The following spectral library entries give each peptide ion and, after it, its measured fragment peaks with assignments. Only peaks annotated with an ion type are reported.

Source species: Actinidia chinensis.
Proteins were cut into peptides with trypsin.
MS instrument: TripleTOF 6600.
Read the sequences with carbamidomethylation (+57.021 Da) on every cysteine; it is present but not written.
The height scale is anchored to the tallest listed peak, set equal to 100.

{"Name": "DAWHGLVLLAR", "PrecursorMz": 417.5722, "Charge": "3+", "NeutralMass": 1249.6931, "mz_array": [187.072, 236.668, 246.156, 359.245, 472.329, 510.210, 532.827, 568.336, 571.403, 652.327, 680.323, 779.381, 892.468], "intensity_array": [18, 18, 41, 86, 100, 8, 46, 8, 31, 5, 90, 86, 23], "assignment": ["b2", "y4^2", "y2", "y3", "y4", "b4", "y9^2", "y10^2", "y5", "a6", "b6", "b7", "b8"]}
Confidence: confident

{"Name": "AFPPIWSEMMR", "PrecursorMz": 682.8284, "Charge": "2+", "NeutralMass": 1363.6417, "mz_array": [120.081, 191.117, 219.115, 308.195, 525.250, 573.777, 653.273, 839.357, 952.438, 1049.495, 1146.543], "intensity_array": [2, 4, 2, 1, 3, 100, 3, 10, 3, 12, 11], "assignment": ["immonium F", "a2", "b2", "internal PPI", "y8^2", "y9^2", "y5", "y6", "y7", "y8", "y9"]}
Confidence: confident

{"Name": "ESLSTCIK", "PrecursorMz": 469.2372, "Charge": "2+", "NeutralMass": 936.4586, "mz_array": [129.102, 130.085, 147.112, 189.087, 199.070, 217.083, 260.194, 304.658, 312.154, 361.204, 399.186, 420.226, 460.234, 521.276, 590.294, 608.305, 721.392, 808.418], "intensity_array": [2, 2, 7, 5, 4, 8, 3, 2, 7, 7, 11, 16, 2, 41, 8, 100, 25, 5], "assignment": ["y1-H2O", "y1-NH3", "y1", "a2", "b2-H2O", "b2", "y2", "y5^2", "b3-H2O", "y6^2", "b4-H2O", "y3", "parent-H2O^2", "y4", "y5-H2O", "y5", "y6", "y7"]}
Confidence: confident

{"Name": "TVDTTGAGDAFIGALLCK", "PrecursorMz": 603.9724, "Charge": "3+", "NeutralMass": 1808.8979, "mz_array": [120.081, 173.124, 201.123, 242.148, 261.159, 307.144, 420.220, 533.307, 661.367, 774.443, 818.346, 871.385, 889.379, 921.500, 1018.427, 1036.456, 1164.585], "intensity_array": [25, 8, 8, 5, 13, 15, 8, 15, 100, 18, 10, 10, 15, 13, 8, 12, 5], "assignment": ["immonium F", "a2", "b2", "internal IGA", "internal FI", "y2", "y3", "y4", "y6", "y7", "b9", "b10-H2O", "b10", "y8", "b11-H2O", "b11", "y11"]}
Confidence: confident

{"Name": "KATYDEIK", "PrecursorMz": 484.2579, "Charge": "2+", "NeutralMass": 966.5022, "mz_array": [129.101, 130.089, 147.114, 173.091, 183.111, 200.143, 245.078, 260.195, 371.221, 475.254, 475.745, 562.254, 579.288, 690.307, 691.296, 708.322, 768.370, 803.398, 804.383, 821.405, 839.406], "intensity_array": [55, 16, 24, 5, 8, 11, 5, 58, 8, 28, 82, 11, 9, 11, 16, 34, 79, 5, 5, 42, 100], "assignment": ["y1-H2O", "y1-NH3", "y1", "internal AT", "b2-NH3", "b2", "internal DE", "y2", "y3-H2O", "parent-H2O^2", "parent-NH3^2", "b5-NH3", "b5", "b6-H2O", "b6-NH3", "b6", "y6", "b7-H2O", "b7-NH3", "b7", "y7"]}
Confidence: confident